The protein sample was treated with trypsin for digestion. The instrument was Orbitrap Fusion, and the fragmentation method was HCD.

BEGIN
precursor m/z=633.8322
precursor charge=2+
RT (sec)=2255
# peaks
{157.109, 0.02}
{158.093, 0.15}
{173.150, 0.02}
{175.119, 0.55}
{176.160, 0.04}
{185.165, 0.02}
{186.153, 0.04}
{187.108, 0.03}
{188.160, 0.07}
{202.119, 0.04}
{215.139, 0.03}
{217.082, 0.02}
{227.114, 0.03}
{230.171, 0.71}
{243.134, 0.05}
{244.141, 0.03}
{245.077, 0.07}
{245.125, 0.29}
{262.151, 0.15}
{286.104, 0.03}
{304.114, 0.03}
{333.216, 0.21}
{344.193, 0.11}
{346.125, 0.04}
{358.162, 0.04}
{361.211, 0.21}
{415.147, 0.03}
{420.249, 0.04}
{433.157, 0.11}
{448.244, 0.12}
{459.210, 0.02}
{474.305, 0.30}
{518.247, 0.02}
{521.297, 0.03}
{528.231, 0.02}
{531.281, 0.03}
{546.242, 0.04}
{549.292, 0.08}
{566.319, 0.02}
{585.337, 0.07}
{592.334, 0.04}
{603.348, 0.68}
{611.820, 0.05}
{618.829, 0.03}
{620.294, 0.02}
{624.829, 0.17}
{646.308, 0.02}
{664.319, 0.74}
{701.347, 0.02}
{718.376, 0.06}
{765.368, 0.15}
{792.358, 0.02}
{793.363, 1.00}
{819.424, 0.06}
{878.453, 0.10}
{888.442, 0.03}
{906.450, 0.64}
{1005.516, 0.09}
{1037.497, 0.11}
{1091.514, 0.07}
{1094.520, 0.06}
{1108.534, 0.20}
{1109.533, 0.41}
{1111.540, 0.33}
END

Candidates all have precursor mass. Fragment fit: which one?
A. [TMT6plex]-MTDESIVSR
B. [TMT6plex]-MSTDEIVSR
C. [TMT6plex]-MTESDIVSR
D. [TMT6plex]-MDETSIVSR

Answer: B

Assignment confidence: 0.99
Peak annotations:
b5 793.363
b4 664.319
whole tag 230.171
y5 603.348
b6 906.450
y1 175.119
y4 474.305
y2-NH3 245.125
a1 333.216
b1 361.211
p-H2O^2 624.829
y1-NH3 158.093
a5 765.368
y2 262.151
b2 448.244
y3-NH3 344.193
int STDE 433.157
a6 878.453
b7 1005.516
b3 549.292
y5-H2O 585.337
int DE 245.077
y6 718.376
y7 819.424
int EI 243.134
int TDE 346.125
int DEI 358.162
a2 420.249
int VS 187.108
b6-H2O 888.442
int STD 304.114
y2-H2O 244.141
a3 521.297
int EI-CO 215.139
b3-H2O 531.281
int STD-H2O 286.104
y6-NH3 701.347
b4-H2O 646.308
int TDEI 459.210
int TD 217.082
y1-H2O 157.109